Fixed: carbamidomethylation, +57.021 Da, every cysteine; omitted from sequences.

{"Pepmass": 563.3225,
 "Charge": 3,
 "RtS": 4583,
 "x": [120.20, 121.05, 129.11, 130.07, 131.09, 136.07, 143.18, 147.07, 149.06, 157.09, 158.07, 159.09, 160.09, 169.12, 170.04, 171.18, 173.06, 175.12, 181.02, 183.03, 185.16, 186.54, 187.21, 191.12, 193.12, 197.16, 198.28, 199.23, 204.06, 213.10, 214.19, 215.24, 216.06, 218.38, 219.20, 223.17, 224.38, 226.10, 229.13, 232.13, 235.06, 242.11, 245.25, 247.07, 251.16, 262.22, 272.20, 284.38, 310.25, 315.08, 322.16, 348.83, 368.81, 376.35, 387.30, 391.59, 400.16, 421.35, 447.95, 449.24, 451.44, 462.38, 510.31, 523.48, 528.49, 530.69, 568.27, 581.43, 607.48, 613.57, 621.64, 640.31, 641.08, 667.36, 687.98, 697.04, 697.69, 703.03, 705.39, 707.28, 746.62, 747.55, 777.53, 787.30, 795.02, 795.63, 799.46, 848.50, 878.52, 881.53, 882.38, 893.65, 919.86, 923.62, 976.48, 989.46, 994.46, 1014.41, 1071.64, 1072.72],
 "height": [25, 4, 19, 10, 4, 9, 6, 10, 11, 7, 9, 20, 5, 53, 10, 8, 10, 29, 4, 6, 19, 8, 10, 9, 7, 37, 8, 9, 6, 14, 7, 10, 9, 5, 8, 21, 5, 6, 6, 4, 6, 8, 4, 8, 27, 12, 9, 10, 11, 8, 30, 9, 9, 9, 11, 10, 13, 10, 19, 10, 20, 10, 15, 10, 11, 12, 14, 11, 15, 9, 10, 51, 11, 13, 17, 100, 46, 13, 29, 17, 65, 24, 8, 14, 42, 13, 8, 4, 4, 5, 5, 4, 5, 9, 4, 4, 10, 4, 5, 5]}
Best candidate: VPVLTFERPVVEFR
ID confidence: 99%
Mods: none
Chemical formula: C80H126N20O20
Calculated mass: 1686.9457 Da
Intensity explained: 34%
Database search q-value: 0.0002
Marked peaks: immonium F = 120.20; y1-H2O = 157.09; y1-NH3 = 158.07; a2 = 169.12; y1 = 175.12; b2 = 197.16; y3++ = 226.10; y2 = 322.16; b5 = 510.31; y10++ = 640.31; y11++ = 697.04; y12++ = 746.62; y13++ = 795.02

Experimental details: The sample analysed here came from Mycolicibacterium smegmatis. Conditions of this sample: material: whole cells; medium: Middlebrook 7H9; time: mid-exponential phase (OD600 0.8); genotype: nagA deletion mutant. Digestion was done with trypsin. Data were collected on Orbitrap Fusion. MS2 resolution: low (0.5 m/z tolerance).